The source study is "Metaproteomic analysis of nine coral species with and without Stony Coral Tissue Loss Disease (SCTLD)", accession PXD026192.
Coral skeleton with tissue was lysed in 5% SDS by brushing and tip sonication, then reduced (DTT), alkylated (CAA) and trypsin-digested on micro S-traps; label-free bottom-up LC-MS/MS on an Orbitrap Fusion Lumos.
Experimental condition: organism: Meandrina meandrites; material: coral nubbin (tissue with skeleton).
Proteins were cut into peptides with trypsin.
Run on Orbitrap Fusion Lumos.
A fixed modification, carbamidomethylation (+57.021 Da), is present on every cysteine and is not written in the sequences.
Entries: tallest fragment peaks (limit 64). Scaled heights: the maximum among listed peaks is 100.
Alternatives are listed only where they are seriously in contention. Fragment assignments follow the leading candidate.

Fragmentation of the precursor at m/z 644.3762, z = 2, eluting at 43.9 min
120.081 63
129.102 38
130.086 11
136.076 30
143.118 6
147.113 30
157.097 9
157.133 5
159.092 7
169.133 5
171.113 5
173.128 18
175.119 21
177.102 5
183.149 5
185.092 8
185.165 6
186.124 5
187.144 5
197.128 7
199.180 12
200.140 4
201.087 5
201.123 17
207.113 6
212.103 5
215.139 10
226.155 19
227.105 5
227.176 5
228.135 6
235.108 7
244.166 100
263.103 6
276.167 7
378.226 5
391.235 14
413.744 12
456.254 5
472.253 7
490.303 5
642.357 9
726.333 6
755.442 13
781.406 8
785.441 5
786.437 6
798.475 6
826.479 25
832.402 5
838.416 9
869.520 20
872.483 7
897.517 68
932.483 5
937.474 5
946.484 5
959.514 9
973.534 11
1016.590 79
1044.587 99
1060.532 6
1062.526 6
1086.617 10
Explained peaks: 147.113 y1 +K | 244.166 y2 +P | 391.235 y3 +F | 472.253 b4 | 642.357 b6 +GL | 755.442 b7 +L | 378.226 b7²⁺ | 826.479 b8 +A | 413.744 b8²⁺ | 897.517 b9 +A | 1044.587 b10 +F | 129.102 y1-H2O | 130.086 y1-NH3 | 226.155 y2-H2O | 869.520 a9 | 1016.590 a10 | 143.118 internal GL-CO | 171.113 internal GL | 199.180 internal LL-CO | 227.176 internal LL | 120.081 imm. F
Ranked matches:
#1 SRVEGLLAAFPK | 0.99
Calculated monoisotopic mass: 1286.7347 Da | Matched intensity: 66% | Cleavages seen: 7 of 11 | Neutral mass: 1286.738 Da